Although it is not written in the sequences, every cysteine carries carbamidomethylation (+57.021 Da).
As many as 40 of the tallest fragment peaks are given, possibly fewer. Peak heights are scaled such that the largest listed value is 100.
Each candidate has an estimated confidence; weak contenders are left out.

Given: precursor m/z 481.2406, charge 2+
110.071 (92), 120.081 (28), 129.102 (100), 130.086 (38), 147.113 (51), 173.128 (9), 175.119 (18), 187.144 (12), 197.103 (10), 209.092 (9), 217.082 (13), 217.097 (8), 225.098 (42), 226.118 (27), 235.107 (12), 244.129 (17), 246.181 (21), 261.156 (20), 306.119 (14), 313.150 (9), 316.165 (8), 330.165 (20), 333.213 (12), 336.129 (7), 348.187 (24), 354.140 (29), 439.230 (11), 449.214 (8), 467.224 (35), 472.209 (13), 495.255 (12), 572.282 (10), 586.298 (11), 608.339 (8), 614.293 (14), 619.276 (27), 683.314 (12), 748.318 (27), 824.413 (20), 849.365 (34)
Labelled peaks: 147.113 [y1] | 261.156 [y2] | 348.187 [y3] | 495.255 [y4] | 608.339 [y5] | 824.413 [y7] | 225.098 [b2] | 354.140 [b3] | 467.224 [b4] | 614.293 [b5] | 129.102 [y1-H2O] | 130.086 [y1-NH3] | 244.129 [y2-NH3] | 336.129 [b3-H2O] | 449.214 [b4-H2O] | 683.314 [b6-H2O] | 197.103 [a2] | 439.230 [a4] | 586.298 [a5] | 217.082 [internal-SE] | 217.097 [internal-FS-H2O] | 235.107 [internal-FS] | 330.165 [internal-SEL] | 110.071 [immonium H] | 120.081 [immonium F]
Hits:
#1 HSELFSNK: 99%
Modified residues: none
Formula: C42H64N12O14
Mass error: +0.2 ppm
Matched intensity: 72%
Bonds covered: 7 of 7
Species: Homo sapiens

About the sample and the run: This sample is of Homo sapiens origin. The sample: clinical group: histologically normal; time: adult; material: testis; extract: basic reversed-phase peptide fractionation; method: basic reversed-phase fractionation, LTQ Orbitrap Elite; fraction: 03. Proteins were subjected to digestion with trypsin. The technique used to fragment the peptides was HCD.